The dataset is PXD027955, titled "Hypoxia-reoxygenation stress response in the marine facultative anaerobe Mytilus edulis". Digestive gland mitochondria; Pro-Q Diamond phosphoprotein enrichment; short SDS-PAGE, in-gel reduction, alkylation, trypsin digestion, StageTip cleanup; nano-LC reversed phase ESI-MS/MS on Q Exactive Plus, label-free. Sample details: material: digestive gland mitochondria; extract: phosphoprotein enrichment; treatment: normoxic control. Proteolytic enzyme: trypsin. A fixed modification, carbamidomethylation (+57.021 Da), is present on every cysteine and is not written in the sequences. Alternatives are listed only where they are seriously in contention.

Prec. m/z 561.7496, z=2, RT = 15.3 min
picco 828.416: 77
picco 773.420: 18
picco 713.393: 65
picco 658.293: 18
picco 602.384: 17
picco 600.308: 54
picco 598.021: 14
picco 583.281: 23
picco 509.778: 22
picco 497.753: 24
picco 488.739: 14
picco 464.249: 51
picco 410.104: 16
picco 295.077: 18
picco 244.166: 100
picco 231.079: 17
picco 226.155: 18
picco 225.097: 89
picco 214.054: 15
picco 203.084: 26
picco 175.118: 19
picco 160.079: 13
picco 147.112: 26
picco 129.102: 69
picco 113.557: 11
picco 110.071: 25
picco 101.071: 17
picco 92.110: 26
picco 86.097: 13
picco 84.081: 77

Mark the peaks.
| m/z | ion |
|---|---|
| 84.081 | immonium K-NH3 |
| 86.097 | immonium L/I |
| 101.071 | immonium Q |
| 129.102 | y1-H2O+ |
| 147.112 | y1+ |
| 226.155 | y2-H2O+ |
| 231.079 | b2-CH4SO+ |
| 244.166 | y2+ |
| 295.077 | b2+ |
| 410.104 | b3+ |
| 583.281 | y5-NH3+ |
| 600.308 | y5+ |
| 713.393 | y6+ |
| 828.416 | y7+ |

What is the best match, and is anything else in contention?
M[Oxidation]M[Oxidation]DLNNQPK 99%

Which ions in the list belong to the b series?
b2 and b3.